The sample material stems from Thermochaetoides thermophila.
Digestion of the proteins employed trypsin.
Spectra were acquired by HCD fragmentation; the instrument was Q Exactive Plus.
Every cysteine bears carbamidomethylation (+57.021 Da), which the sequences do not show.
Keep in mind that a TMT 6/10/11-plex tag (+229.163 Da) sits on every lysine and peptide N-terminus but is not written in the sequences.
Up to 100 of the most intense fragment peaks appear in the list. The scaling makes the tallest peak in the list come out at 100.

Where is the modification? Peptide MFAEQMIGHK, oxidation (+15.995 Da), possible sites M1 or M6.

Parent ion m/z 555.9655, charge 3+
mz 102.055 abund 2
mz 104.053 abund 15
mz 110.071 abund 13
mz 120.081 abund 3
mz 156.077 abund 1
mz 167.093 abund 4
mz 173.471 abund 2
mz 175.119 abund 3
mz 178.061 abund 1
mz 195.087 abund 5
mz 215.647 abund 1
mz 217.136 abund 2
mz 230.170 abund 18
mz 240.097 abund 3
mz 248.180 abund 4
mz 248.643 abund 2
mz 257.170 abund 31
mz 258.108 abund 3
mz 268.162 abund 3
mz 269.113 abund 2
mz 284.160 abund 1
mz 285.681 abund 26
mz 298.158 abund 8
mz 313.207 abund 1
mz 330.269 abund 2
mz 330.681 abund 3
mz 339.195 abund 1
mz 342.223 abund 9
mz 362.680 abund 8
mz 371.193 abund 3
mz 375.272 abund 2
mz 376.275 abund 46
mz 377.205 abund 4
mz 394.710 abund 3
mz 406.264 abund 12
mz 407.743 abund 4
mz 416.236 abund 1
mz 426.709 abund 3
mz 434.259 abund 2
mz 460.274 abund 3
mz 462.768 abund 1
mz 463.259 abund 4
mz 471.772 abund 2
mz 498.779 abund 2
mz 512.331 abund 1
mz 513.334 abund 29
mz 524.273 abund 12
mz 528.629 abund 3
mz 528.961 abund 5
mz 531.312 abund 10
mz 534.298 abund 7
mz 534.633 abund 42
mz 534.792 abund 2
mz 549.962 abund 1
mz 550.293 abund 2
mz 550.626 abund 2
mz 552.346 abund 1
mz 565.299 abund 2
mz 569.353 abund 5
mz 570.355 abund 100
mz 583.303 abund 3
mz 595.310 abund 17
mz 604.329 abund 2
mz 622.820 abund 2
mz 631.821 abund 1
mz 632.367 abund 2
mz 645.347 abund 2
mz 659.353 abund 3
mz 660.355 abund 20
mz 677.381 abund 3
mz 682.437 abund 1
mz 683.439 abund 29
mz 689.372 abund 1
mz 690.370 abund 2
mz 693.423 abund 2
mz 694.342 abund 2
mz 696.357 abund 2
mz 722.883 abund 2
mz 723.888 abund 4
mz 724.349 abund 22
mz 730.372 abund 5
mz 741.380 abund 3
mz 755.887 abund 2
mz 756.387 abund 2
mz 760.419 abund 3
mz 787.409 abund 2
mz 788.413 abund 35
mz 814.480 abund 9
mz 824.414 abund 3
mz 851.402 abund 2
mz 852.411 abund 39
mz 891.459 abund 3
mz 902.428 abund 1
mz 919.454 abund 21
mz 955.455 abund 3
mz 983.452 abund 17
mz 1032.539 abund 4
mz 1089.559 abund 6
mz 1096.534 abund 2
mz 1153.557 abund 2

Evidence: b3 at 595.310, b4 at 724.349 and b5 at 852.411. Fits M1. Does not fit M6. The location is M1: M[Oxidation]FAEQMIGHK.

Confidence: high
Matched peaks:
102.055,E immonium
104.053,M immonium
110.071,H immonium
120.081,F immonium
167.093,int. GH-CO
195.087,int. GH
230.170,intact tag
240.097,int. EQ-H2O
257.170,y2^2
258.108,int. EQ
285.681,y3^2
342.223,y4^2
376.275,y1
377.205,b1
407.743,y5^2
460.274,b2-CH4SO
463.259,y6-NH3^2
471.772,y6^2
513.334,y2
524.273,b2
531.312,b3-CH4SO
534.633,p-CH4SO^3
549.962,p-H2O^3
550.293,p-NH3^3
550.626,p-NH3^3 13C
552.346,y3-H2O
570.355,y3
595.310,b3
645.347,y9^2
660.355,b4-CH4SO
683.439,y4
696.357,a4
724.349,b4
788.413,b5-CH4SO
814.480,y5
824.414,a5
852.411,b5
919.454,b6-CH4SO
955.455,a6
983.452,b6
1032.539,b7-CH4SO
1089.559,b8-CH4SO
1096.534,b7
1153.557,b8